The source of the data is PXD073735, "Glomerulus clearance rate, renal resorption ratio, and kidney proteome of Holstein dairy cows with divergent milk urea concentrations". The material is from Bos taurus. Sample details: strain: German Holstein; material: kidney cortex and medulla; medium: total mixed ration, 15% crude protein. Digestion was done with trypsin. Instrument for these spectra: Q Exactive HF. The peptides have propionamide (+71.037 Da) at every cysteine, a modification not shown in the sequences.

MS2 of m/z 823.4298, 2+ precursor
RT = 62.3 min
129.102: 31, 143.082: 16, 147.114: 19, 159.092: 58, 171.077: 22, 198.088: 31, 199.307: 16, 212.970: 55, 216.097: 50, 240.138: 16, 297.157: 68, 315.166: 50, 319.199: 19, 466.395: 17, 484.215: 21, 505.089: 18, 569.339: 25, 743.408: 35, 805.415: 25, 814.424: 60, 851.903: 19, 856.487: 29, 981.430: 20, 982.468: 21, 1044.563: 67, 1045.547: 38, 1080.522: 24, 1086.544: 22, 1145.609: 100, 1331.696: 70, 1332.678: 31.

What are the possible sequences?
QSVWTSTISSHLATK
Confidence: very high

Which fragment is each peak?
129.102 = y1-H2O, 147.114 = y1, 159.092 = imm(W), 198.088 = b2-H2O, 216.097 = b2, 297.157 = b3-H2O, 315.166 = b3, 319.199 = y3, 484.215 = b4-NH3, 569.339 = y5, 743.408 = y7, 814.424 = parent-H2O++, 856.487 = y8, 1044.563 = y10, 1145.609 = y11, 1331.696 = y12

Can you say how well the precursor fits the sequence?
The m/z should be 823.4308 in theory, so the error is -1.3 ppm.